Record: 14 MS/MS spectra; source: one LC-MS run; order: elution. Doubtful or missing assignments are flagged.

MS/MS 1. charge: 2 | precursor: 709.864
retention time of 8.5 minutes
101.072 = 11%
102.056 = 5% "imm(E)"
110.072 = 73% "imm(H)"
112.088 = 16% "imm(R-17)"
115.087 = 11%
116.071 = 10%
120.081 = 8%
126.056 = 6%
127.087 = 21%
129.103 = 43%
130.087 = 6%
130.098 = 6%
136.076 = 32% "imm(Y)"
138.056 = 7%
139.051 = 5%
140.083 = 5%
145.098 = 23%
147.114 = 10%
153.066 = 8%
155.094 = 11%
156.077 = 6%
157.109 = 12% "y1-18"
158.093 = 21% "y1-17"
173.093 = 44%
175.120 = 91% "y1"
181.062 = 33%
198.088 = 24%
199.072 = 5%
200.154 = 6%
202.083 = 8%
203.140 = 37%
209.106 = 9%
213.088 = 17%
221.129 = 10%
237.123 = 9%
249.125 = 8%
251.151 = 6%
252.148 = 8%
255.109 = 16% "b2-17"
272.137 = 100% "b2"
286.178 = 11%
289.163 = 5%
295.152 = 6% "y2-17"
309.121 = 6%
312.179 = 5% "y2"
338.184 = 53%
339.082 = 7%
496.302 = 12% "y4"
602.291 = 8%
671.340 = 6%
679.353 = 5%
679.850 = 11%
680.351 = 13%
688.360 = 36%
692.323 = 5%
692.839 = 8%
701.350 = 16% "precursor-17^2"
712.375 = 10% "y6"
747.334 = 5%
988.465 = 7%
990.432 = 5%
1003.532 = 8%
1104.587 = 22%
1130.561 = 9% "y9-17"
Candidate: RDTYK(carb)SEIAHR
How sure: 35%
Also possible: n/a

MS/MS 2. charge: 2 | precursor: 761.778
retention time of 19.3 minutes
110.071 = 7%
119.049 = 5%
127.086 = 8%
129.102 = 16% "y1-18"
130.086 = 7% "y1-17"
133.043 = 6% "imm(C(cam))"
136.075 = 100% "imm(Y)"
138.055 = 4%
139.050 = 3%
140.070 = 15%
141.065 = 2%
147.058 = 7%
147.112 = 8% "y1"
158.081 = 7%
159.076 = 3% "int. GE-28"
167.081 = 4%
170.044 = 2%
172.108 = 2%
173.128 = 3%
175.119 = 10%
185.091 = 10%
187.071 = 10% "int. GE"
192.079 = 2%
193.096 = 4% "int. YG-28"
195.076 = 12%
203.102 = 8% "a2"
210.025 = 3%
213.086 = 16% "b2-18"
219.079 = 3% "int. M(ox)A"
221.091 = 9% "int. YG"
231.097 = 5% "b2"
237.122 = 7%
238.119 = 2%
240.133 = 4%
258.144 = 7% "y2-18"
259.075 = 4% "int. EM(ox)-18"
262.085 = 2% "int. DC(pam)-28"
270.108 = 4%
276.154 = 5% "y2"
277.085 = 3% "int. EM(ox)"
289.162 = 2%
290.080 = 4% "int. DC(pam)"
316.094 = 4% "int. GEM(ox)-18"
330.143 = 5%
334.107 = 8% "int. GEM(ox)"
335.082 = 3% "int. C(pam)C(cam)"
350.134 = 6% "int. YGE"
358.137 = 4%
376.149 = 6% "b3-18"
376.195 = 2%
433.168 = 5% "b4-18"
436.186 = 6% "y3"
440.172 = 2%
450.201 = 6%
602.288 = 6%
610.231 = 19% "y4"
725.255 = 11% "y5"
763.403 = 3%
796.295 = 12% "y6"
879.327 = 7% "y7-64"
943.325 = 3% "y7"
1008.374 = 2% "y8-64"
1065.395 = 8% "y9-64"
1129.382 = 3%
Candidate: ETYGEM(ox)ADC(pam)C(cam)EK
How sure: 90%
Also possible: n/a

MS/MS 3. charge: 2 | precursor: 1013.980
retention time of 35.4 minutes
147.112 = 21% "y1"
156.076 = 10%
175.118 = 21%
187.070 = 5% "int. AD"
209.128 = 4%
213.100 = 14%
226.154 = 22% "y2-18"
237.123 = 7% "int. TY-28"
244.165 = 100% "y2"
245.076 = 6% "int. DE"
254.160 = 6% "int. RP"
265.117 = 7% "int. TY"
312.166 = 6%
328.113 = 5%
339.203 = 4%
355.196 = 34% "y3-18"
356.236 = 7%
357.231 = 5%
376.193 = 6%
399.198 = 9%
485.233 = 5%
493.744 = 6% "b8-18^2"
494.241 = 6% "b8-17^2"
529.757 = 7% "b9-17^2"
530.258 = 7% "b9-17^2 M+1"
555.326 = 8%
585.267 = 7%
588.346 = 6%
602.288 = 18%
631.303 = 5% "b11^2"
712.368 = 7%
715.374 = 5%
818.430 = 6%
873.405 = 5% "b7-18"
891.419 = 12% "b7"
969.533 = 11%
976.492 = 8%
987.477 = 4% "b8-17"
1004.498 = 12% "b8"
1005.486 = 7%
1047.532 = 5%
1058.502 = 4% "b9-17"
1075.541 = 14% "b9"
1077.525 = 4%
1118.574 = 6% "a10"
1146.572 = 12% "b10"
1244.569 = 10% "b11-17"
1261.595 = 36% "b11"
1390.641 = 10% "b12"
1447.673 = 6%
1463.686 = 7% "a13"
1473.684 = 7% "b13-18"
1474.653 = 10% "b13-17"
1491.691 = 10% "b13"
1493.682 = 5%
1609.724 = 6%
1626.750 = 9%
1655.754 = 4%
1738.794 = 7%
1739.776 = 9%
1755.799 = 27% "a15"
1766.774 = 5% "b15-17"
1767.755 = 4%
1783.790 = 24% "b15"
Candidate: RRPC(cam)FSSLAADETYEPK
How sure: 99%
Also possible: n/a

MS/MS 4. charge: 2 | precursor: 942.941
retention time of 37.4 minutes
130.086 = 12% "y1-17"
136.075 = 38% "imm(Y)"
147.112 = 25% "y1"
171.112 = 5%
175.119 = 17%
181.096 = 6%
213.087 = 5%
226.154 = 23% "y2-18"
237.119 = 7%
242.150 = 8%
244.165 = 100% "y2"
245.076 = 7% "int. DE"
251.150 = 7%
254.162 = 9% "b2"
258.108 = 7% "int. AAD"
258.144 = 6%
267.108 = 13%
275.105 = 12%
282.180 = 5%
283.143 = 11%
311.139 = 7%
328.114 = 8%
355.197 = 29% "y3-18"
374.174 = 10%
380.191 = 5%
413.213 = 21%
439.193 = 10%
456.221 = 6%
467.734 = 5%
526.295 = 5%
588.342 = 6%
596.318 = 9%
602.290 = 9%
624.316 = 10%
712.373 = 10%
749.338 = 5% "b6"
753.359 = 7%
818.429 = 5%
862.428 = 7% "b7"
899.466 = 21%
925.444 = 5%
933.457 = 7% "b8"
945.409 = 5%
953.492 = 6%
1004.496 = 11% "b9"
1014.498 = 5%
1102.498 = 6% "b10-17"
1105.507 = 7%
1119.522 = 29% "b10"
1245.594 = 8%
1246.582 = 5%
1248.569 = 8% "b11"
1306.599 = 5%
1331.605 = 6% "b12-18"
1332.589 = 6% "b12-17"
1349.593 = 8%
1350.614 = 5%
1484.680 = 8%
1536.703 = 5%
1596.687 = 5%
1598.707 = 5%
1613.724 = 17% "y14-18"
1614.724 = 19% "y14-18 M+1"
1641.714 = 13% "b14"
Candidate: RPC(pam)FSSLAADETYEPK
How sure: 70%
Also possible: n/a

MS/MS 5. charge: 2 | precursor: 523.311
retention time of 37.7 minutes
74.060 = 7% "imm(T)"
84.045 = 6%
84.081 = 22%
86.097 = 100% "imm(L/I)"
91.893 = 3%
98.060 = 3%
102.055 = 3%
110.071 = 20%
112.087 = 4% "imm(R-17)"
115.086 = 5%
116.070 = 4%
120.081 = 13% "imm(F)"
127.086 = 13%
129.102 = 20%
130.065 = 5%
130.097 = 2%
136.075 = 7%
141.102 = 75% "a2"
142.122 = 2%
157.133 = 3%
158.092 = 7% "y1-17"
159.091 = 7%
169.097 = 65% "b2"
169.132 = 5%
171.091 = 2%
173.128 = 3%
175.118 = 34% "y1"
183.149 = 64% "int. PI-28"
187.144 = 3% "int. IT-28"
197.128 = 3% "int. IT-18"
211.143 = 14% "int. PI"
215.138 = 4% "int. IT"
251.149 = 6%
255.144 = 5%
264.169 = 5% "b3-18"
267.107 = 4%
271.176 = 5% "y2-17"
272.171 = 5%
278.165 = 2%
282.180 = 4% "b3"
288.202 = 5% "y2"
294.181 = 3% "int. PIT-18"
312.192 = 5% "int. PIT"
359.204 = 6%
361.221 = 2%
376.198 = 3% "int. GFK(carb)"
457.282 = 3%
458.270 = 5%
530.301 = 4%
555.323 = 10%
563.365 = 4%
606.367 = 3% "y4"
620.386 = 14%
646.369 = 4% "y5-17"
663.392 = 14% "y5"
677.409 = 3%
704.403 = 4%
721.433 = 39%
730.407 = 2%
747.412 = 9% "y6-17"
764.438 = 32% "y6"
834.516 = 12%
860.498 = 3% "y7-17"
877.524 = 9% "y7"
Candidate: APITGFK(carb)IR
How sure: 85%
Also possible: n/a

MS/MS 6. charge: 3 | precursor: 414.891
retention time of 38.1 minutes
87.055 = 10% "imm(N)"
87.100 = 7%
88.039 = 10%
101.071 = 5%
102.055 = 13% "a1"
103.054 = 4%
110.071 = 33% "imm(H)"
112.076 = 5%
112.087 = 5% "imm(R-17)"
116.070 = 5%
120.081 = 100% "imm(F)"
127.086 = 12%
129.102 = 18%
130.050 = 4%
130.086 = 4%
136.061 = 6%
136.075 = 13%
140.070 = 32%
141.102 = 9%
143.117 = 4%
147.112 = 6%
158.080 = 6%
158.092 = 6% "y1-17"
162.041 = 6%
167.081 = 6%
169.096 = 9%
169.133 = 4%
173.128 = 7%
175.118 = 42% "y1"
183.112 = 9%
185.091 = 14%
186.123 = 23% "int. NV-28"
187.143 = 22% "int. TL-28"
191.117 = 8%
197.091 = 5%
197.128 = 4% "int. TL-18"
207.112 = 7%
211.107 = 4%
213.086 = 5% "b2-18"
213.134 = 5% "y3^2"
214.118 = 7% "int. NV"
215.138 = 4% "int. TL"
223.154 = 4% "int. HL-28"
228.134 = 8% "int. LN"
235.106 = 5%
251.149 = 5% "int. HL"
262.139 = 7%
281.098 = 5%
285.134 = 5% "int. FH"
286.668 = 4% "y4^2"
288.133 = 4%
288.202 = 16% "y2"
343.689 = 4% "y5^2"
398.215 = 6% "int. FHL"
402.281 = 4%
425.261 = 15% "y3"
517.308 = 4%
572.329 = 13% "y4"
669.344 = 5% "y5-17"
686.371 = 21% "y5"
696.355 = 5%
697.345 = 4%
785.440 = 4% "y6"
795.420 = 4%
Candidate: ETLNVNFHLR
How sure: 99%
Also possible: n/a

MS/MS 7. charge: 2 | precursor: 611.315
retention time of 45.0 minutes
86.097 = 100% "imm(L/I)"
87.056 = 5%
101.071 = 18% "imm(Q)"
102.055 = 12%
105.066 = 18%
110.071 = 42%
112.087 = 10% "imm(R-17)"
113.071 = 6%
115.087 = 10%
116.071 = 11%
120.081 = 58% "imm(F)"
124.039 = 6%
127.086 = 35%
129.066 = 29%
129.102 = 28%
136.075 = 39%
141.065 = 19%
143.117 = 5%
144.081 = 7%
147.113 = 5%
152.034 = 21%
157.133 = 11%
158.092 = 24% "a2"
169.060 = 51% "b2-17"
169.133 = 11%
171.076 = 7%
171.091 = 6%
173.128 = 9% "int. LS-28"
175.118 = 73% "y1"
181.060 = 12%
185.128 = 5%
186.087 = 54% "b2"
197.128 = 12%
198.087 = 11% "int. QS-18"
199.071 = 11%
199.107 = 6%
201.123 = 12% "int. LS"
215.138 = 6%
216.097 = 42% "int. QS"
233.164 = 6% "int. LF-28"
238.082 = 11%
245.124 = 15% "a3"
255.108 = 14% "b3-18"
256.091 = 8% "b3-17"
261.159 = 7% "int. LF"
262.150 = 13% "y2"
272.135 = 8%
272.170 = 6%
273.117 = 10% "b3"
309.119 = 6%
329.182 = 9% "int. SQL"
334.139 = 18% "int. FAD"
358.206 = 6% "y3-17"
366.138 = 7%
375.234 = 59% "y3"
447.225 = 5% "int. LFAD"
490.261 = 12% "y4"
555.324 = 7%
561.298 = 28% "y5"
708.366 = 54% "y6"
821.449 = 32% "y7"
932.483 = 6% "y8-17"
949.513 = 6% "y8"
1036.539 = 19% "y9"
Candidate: GQSQLFADLSR
How sure: 99%
Also possible: n/a

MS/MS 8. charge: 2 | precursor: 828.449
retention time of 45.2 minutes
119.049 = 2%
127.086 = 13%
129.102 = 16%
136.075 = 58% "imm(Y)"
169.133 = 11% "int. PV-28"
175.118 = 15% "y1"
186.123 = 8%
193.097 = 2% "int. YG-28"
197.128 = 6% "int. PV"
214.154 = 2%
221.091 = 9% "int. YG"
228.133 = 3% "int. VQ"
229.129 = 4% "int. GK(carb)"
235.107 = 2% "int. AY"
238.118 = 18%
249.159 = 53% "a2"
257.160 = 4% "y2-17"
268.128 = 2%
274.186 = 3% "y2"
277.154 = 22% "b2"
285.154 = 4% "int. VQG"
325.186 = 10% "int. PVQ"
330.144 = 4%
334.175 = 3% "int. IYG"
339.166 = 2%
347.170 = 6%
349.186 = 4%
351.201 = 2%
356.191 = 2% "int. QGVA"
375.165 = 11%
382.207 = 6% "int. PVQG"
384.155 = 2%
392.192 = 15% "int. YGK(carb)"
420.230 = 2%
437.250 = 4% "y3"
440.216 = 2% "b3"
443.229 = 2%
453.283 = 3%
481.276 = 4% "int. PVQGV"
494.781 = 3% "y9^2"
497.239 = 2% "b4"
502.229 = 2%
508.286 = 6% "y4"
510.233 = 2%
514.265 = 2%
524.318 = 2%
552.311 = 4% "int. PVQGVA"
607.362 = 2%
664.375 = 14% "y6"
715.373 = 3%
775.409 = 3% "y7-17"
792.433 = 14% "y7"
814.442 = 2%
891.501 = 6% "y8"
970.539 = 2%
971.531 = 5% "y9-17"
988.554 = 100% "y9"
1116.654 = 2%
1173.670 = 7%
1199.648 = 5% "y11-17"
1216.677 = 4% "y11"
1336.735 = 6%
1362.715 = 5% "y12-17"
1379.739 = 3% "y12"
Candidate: YIYGK(carb)PVQGVAYVR
How sure: 90%
Also possible: n/a

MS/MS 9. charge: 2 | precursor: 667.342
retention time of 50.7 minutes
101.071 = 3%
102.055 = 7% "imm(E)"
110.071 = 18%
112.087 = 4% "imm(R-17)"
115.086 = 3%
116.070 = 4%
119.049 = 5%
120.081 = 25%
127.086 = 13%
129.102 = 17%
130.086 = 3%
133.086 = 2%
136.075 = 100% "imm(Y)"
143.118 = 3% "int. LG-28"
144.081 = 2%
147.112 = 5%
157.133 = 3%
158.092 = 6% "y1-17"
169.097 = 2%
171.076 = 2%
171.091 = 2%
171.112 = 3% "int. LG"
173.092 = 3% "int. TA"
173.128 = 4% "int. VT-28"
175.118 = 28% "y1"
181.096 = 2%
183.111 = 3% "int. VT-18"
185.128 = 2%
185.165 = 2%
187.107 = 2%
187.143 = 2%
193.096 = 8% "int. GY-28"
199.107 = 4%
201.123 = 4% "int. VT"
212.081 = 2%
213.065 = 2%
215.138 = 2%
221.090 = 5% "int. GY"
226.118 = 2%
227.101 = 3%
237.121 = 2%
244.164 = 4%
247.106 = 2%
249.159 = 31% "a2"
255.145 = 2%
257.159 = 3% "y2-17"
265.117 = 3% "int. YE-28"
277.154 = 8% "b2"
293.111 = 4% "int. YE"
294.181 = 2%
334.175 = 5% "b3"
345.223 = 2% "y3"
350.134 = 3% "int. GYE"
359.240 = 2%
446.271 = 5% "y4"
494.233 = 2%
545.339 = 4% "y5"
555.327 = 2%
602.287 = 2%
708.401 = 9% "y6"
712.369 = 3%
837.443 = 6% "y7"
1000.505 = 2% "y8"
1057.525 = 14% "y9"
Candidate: YLGYEYVTAVR
How sure: 99%
Also possible: n/a

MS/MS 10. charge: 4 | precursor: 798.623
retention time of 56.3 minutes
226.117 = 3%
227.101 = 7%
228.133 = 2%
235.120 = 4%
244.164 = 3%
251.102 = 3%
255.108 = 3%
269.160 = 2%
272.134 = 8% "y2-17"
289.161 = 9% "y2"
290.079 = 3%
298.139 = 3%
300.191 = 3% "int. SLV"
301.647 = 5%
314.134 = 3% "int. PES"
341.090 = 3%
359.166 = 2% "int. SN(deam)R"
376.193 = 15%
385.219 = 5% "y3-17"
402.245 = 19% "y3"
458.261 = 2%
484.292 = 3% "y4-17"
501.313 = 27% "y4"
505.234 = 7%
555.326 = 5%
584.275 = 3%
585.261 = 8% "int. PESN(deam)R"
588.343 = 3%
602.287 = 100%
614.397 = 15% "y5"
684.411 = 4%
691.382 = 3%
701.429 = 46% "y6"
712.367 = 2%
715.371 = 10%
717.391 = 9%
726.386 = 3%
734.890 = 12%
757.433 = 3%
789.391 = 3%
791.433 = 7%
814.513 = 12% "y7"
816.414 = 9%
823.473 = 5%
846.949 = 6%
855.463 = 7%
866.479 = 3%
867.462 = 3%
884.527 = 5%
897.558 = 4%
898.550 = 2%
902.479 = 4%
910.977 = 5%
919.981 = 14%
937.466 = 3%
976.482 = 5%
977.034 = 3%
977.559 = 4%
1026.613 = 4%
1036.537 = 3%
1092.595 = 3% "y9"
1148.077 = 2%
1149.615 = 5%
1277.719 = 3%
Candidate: VGTKC(cam)C(cam)TLPESN(deam)RM(ox)SC(cam)AEDYLSLVLNR via the M+1 peak
How sure: 70%
Also possible: VGTKC(cam)C(cam)TLPESNRM(ox)SC(cam)AEDYLSLVLNR via the M+2 peak - 15%

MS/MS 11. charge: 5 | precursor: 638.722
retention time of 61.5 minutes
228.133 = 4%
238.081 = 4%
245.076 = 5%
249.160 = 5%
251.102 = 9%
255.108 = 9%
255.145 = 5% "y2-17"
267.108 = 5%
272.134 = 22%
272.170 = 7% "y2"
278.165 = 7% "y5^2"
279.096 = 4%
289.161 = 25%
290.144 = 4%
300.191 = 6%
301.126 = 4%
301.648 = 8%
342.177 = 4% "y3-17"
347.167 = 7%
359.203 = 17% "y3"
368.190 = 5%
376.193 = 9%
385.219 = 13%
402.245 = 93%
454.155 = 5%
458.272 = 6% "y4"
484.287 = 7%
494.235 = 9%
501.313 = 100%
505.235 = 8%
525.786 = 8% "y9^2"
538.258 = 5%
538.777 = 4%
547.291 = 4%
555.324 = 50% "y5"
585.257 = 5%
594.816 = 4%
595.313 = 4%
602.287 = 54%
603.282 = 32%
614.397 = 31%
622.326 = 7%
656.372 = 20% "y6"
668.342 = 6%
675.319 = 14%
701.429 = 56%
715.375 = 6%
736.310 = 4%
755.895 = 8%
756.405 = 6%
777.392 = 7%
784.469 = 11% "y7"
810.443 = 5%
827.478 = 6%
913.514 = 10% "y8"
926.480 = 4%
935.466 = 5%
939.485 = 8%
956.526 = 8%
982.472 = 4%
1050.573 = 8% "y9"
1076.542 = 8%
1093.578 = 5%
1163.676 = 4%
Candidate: MSC(cam)AEDYLSLVLN(deam)RLC(cam)VLHEKTPVSPR via the M+1 peak
How sure: 80%
Also possible: MSC(cam)AEDYLSLVLNRLC(cam)VLHEKTPVSPR via the M+2 peak - 10%

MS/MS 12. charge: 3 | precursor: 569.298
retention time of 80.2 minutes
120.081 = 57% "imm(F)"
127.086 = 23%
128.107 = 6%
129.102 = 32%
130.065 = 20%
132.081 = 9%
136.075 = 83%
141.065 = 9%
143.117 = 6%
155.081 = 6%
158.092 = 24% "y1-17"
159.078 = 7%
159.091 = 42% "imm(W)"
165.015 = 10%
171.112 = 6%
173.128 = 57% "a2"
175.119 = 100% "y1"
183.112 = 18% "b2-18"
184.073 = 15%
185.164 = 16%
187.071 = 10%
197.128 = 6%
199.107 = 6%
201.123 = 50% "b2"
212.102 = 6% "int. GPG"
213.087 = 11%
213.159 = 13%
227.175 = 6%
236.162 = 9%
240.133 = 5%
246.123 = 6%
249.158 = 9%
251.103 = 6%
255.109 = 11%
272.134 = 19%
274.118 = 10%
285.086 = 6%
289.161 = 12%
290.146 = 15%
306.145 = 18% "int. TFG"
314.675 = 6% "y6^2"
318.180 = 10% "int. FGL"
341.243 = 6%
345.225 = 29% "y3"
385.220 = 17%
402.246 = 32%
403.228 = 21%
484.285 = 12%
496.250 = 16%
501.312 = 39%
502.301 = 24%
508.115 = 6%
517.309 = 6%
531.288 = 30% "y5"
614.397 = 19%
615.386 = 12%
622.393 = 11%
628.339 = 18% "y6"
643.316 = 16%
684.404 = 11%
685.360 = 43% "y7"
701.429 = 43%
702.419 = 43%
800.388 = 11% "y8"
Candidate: VTFGLLSWDGPGEGLR via the M+2 peak
How sure: 90%
Also possible: n/a

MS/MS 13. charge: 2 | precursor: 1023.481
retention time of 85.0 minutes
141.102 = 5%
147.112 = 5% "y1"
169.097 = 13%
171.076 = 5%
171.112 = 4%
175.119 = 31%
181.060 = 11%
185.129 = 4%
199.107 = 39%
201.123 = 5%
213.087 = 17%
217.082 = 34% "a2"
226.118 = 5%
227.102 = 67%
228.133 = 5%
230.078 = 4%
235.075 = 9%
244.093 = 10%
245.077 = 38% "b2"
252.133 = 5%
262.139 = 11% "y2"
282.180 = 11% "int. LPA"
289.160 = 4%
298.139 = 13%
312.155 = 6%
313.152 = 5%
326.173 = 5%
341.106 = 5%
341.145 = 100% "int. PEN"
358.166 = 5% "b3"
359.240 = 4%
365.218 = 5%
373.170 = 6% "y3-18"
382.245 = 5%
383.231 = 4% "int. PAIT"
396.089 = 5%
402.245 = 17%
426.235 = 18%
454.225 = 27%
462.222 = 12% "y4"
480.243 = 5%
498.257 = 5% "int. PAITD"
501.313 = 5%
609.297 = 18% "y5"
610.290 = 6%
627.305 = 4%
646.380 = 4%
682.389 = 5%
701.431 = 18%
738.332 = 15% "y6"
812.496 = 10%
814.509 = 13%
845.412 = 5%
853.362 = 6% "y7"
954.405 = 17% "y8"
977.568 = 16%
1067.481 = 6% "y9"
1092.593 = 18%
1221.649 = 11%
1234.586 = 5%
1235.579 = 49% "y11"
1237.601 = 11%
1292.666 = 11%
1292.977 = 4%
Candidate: DEIPENLPAITDQ(deam)FAEDK
How sure: 99%
Also possible: n/a

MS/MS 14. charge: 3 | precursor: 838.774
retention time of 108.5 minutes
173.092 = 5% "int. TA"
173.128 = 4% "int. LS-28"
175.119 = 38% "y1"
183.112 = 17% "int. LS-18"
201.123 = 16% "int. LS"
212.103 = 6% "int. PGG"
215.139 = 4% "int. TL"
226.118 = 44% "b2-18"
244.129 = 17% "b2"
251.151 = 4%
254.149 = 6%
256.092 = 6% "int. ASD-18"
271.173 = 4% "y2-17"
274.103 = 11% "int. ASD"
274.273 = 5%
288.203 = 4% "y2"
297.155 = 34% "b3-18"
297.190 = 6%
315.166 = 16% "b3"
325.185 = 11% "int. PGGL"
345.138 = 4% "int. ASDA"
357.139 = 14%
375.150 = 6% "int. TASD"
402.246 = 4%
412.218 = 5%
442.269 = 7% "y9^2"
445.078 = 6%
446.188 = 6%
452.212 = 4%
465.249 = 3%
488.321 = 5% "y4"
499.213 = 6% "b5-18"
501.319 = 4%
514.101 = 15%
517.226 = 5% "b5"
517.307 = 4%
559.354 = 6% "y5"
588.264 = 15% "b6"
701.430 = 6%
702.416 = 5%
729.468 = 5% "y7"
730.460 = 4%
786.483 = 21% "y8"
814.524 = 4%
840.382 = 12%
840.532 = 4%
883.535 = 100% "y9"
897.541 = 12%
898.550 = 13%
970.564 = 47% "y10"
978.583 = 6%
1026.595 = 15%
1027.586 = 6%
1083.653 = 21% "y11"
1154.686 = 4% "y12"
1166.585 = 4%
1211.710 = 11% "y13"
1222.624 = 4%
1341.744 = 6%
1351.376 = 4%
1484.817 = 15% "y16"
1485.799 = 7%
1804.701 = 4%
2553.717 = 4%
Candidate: (carb)-VTASDALDTLGSEGALSPGGLASLLR
How sure: 90%
Also possible: n/a

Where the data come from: Sample from Vicugna pacos. Digestion of the proteins employed trypsin. Instrument: Q Exactive, HCD.